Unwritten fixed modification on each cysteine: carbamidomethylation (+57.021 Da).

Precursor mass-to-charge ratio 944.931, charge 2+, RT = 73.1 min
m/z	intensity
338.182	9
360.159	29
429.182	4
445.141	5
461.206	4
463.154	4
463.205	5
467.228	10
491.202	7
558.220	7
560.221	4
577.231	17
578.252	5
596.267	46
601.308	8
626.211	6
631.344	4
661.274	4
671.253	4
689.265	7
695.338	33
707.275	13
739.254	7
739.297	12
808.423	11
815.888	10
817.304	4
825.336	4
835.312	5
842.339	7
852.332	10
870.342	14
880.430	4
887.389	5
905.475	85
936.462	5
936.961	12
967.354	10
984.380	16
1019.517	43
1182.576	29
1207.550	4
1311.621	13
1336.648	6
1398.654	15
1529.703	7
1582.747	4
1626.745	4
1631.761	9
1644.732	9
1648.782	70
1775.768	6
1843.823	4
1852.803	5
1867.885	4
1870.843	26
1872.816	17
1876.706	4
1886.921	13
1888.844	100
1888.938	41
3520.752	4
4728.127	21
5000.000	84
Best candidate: LMDMSEYNPLVEEYR
Match confidence: toss-up
Not ruled out: LMDMSEYNPIVEEYR [toss-up]
Observed mass: 1887.847 Da
Peaks accounted for for the leading candidate: 338.182 = y2 | 360.159 = b3 | 463.154 = int DMSE | 463.205 = a4 | 467.228 = y3 | 491.202 = b4 | 560.221 = b5-H2O | 578.252 = y4-H2O | 596.267 = y4 | 689.265 = b6-H2O | 695.338 = y5 | 707.275 = b6 | 808.423 = y6 | 842.339 = a7 | 852.332 = b7-H2O | 870.342 = b7 | 905.475 = y7 | 967.354 = b8-NH3 | 984.380 = b8 | 1019.517 = y8 | 1182.576 = y9 | 1311.621 = y10 | 1398.654 = y11 | 1529.703 = y12 | 1644.732 = y13 | 1775.768 = y14 | 1888.844 = precursor

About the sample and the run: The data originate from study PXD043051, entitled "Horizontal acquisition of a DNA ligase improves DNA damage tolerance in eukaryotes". organism=Adineta vaga. Experimental condition: material: whole animal soluble protein extract. Protein digestion was performed with trypsin. Spectrometer: timsTOF Pro.